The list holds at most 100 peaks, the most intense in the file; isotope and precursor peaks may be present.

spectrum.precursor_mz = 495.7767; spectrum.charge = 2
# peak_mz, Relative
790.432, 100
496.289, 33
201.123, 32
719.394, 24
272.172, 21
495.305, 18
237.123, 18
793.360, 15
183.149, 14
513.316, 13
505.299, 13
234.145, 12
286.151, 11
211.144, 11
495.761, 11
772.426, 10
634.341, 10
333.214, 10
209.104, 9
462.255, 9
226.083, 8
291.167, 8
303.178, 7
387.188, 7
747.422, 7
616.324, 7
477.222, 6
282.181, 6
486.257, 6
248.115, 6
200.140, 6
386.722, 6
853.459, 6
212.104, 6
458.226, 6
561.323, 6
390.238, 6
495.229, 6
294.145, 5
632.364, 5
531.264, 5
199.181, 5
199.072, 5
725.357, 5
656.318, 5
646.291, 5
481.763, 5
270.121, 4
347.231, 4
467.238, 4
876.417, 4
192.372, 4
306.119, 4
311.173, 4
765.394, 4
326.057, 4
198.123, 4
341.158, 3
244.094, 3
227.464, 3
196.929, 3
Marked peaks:
mz,ion
201.123,b2
234.145,y2
333.214,y3
387.188,int SAVE
462.255,y4
561.323,y5
632.364,y6
719.394,y7
772.426,y8-H2O
790.432,y8
Hits:
#1 TVASAVEVSK: 99%
Mods: none
Chemical formula: C42H75N11O16
Calculated mass: 989.5393 Da
From protein: Probable DNA-binding protein SNT1 (SNT1, P25357)
Taxon: Saccharomyces cerevisiae
Residues whose order the peaks leave open: T1-V2, S9-K10

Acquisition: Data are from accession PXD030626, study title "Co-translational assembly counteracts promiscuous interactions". The sample originates from Saccharomyces cerevisiae. Recorded for this sample: material: affinity pull-down eluate. The enzyme used for digestion was trypsin. The data come from Orbitrap Fusion Lumos. The software merged each recognised isotope cluster into one peak at charge 1.